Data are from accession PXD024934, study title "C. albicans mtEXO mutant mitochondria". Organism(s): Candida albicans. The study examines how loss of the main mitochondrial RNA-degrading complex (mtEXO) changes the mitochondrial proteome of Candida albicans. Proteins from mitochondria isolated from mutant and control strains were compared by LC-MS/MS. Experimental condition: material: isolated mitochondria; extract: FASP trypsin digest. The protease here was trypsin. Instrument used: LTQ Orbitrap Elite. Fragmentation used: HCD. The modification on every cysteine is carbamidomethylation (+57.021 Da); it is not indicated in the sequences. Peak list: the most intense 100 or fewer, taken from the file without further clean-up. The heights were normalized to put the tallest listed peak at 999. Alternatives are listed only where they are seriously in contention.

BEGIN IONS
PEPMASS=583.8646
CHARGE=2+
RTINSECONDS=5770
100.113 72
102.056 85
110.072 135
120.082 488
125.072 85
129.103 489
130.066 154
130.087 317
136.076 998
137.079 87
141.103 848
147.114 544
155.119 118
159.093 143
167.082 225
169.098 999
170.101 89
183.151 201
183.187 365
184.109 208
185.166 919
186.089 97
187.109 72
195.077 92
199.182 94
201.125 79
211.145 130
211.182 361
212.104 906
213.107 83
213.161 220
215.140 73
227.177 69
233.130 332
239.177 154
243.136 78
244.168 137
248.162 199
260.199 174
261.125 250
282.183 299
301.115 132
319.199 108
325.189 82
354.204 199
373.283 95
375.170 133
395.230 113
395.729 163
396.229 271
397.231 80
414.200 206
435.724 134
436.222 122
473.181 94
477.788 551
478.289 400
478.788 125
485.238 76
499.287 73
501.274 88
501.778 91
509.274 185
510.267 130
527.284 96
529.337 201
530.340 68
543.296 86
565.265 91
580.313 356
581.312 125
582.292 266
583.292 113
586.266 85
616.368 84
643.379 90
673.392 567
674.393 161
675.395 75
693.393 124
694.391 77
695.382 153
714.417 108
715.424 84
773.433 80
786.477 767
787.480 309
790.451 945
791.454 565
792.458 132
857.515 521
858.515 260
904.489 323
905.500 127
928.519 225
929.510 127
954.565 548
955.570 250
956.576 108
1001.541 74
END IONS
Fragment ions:
147.11: y1
260.20: y2
373.28: y3
616.37: y5
673.39: y6
786.48: y7
857.52: y8
954.57: y9
477.79: y9^2
213.16: b2
129.10: y1-H2O
130.09: y1-NH3
185.17: a2
282.18: internal LPA
301.12: internal GNE
414.20: internal IGNE
582.29: internal PAIGNE
102.06: imm E
478.29: y9^2 13C
478.79: y9^2 13C2
583.29: internal PAIGNE 13C
674.39: y6 13C
675.40: y6 13C2
787.48: y7 13C
858.52: y8 13C
955.57: y9 13C
956.58: y9 13C2
Matches:
1) VLPAIGNEILK (prob. 0.99)
Mods: none
Formula: C54H95N13O15
Monoisotopic mass: 1165.7071 Da
Precursor mass error: +6.5 ppm
Intensity explained: 37%
Backbone bonds with an ion: 8 of 10
Observed mass: 1165.715 Da
Likely also present: YPNPLANFTK, charge 2, m/z 582.81; its peaks: y2 248.16, b2 261.13, b3 375.17, y3 395.23, y4 509.27, y5 580.31, y6 693.39, y7 790.45, y8 904.49, y9 1001.54